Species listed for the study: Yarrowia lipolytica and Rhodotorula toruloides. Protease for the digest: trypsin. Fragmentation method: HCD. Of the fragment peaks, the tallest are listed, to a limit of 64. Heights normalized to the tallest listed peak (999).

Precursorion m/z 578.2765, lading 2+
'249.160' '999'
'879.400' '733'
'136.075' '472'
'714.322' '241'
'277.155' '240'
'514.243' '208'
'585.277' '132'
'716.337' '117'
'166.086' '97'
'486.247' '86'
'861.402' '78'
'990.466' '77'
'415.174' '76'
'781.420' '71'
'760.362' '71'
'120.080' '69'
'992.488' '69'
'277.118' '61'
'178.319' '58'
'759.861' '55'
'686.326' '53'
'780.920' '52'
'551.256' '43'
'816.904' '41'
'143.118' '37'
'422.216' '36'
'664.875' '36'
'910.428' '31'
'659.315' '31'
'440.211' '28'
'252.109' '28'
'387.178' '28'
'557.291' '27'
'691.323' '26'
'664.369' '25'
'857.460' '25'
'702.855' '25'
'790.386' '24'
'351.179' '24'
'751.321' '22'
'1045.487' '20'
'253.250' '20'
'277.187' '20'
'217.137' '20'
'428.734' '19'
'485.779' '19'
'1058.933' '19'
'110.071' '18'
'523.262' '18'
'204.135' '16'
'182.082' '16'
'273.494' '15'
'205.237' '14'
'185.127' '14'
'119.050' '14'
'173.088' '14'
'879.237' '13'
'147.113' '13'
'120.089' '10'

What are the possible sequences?
YIYGGHVAEF
Confidence: confident

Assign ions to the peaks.
166.086 = y(1)+, 659.315 = y(6)+, 716.337 = y(7)+, 879.400 = y(8)+, 992.488 = y(9)+, 277.155 = b(2)+, 691.323 = b(6)+, 790.386 = b(7)+, 990.466 = b(9)+, 277.118 = y(2)-H2O+, 249.160 = a(2)+, 252.109 = internal GGH, 351.179 = internal GGHV, 415.174 = internal YGGH, 110.071 = imm(H), 120.080 = imm(F), 136.075 = imm(Y)

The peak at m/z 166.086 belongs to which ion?
m/z 166.086 is assigned as y(1)+, that is, the last residue (F), charge 1+.

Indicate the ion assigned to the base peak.
The signal at m/z 249.160 corresponds to a(2)+, namely the first 2 residues (YI), charge 1+, minus CO.

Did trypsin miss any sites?
None present.